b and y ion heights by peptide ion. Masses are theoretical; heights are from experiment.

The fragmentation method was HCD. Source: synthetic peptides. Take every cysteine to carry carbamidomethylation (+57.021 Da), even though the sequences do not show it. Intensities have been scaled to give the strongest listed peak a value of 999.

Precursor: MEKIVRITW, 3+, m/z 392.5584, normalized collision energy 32
1. 205.097, 746 [y1]
2. 261.090, 310 [b2]
3. 306.145, 250 [y2]
4. 379.223, 535 [b6++]
5. 458.292, 113 [y7++]
6. 502.269, 144 [b4]
7. 575.330, 509 [y4]
8. 674.398, 856 [y5]
9. 757.439, 106 [b6]
10. 787.482, 999 [y6]
11. 915.577, 126 [y7]

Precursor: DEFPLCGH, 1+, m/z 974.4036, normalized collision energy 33
1. 156.077, 323 [y1]
2. 213.098, 232 [y2]
3. 245.077, 210 [b2]
4. 373.129, 561 [y3]
5. 392.145, 99 [b3]
6. 486.213, 97 [y4]
7. 489.198, 100 [b4]
8. 583.266, 999 [y5]
9. 730.334, 205 [y6]

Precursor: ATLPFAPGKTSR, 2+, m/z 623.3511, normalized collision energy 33
1. 173.092, 115 [b2]
2. 175.119, 27 [y1]
3. 262.151, 24 [y2]
4. 286.176, 10 [b3]
5. 323.188, 87 [y6++]
6. 358.706, 115 [y7++]
7. 363.199, 22 [y3]
8. 383.229, 11 [b4]
9. 432.240, 45 [y8++]
10. 480.767, 999 [y9++]
11. 491.294, 11 [y4]
12. 530.297, 9 [b5]
13. 537.309, 157 [y10++]
14. 548.315, 41 [y5]
15. 587.833, 7 [y11++]
16. 601.334, 16 [b6]
17. 645.368, 838 [y6]
18. 698.387, 10 [b7]
19. 716.405, 350 [y7]
20. 863.473, 226 [y8]
21. 960.526, 938 [y9]
22. 1073.610, 35 [y10]

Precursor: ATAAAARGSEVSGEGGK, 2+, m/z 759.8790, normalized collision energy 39
1. 147.113, 278 [y1]
2. 173.092, 139 [b2]
3. 204.134, 425 [y2]
4. 244.129, 141 [b3]
5. 261.156, 999 [y3]
6. 315.166, 114 [b4]
7. 386.203, 79 [b5]
8. 390.198, 114 [y4]
9. 447.220, 223 [y5]
10. 534.252, 332 [y6]
11. 613.342, 94 [b7]
12. 633.320, 59 [y7]
13. 638.318, 57 [y14++]
14. 673.837, 81 [y15++]
15. 724.360, 74 [y16++]
16. 849.395, 69 [y9]
17. 886.438, 646 [b10]
18. 906.416, 91 [y10]
19. 985.506, 147 [b11]
20. 1072.538, 99 [b12]
21. 1129.560, 214 [b13]
22. 1133.555, 90 [y12]
23. 1204.592, 65 [y13]
24. 1258.602, 324 [b14]
25. 1275.629, 80 [y14]
26. 1315.624, 114 [b15]
27. 1346.666, 146 [y15]
28. 1372.645, 147 [b16]

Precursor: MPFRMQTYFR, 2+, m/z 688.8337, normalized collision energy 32
1. 175.119, 999 [y1]
2. 229.101, 94 [b2]
3. 322.187, 101 [y2]
4. 376.169, 93 [b3]
5. 446.712, 81 [b7++]
6. 485.251, 90 [y3]
7. 501.253, 56 [y7++]
8. 528.244, 59 [b8++]
9. 532.270, 178 [b4]
10. 574.787, 71 [y8++]
11. 586.298, 155 [y4]
12. 601.778, 42 [b9++]
13. 623.313, 284 [y9++]
14. 663.311, 45 [b5]
15. 714.357, 205 [y5]
16. 791.369, 102 [b6]
17. 845.397, 528 [y6]
18. 892.417, 229 [b7]
19. 1055.480, 293 [b8]
20. 1202.549, 330 [b9]

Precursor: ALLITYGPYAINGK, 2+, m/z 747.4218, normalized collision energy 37
1. 147.113, 39 [y1]
2. 185.128, 999 [b2]
3. 204.134, 122 [y2]
4. 298.213, 528 [b3]
5. 318.177, 349 [y3]
6. 381.711, 31 [y7++]
7. 411.297, 21 [b4]
8. 431.261, 209 [y4]
9. 491.753, 4 [y9++]
10. 502.298, 201 [y5]
11. 512.344, 18 [b5]
12. 762.414, 157 [y7]
13. 819.436, 270 [y8]
14. 982.499, 107 [y9]
15. 1083.547, 127 [y10]
16. 1196.631, 31 [y11]
17. 1309.715, 6 [y12]

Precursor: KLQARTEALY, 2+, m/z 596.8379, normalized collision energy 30
1. 182.081, 300 [y1]
2. 242.186, 81 [b2]
3. 295.165, 140 [y2]
4. 349.719, 5 [b6++]
5. 366.202, 11 [y3]
6. 370.245, 39 [b3]
7. 414.240, 102 [b7++]
8. 449.759, 422 [b8++]
9. 506.301, 999 [b9++]
10. 532.790, 5 [y9++]
11. 596.293, 38 [y5]
12. 698.431, 11 [b6]
13. 752.394, 41 [y6]
14. 823.431, 136 [y7]
15. 827.473, 86 [b7]
16. 898.510, 219 [b8]
17. 951.489, 430 [y8]
18. 1011.595, 158 [b9]
19. 1064.573, 304 [y9]